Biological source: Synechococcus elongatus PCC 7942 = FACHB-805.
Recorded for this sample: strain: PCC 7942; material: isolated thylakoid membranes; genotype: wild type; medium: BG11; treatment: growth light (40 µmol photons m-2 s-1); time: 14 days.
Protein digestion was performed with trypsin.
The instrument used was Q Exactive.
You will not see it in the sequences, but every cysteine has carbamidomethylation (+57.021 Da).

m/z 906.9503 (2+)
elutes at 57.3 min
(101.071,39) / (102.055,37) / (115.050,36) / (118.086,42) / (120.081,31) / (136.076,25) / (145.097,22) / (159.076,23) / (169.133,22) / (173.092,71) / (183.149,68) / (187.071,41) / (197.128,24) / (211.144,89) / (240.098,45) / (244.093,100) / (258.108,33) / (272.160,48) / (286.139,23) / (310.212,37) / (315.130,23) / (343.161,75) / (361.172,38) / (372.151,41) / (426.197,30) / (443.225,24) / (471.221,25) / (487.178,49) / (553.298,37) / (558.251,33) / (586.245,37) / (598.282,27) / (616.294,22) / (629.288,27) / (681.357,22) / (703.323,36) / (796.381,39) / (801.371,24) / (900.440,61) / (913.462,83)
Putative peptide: TAVADSAANVPIVGGEQDV
Probability correct: 0.90
Mods: none
Formula: C76H125N21O30
Theoretical neutral mass: 1811.8901 Da
Intensity explained: 57%
Bond coverage: 8 of 18
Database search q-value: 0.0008
Protein: Outer membrane protein (Synpcc7942_0620, Q31QL7)
Position in protein: 206-224
Taxon: Synechococcus elongatus
Peptide ends: one end was not made by the enzyme
Residues whose order the peaks leave open: T1-A2, A4-A7, A8-N9, P11-I12, V13-E16, Q17-D18
Peak labels:
101.071,immonium Q
102.055,immonium E
118.086,y1
145.097,a2
173.092,b2
244.093,int GGE
272.160,b3
286.139,int VAD
310.212,int VPI
315.130,int GEQ
343.161,y3-H2O
361.172,y3
372.151,int GGEQ
553.298,int PIVGGE
586.245,y6-H2O
598.282,b7-H2O
616.294,b7
703.323,y7
801.371,b9
900.440,b10
913.462,y9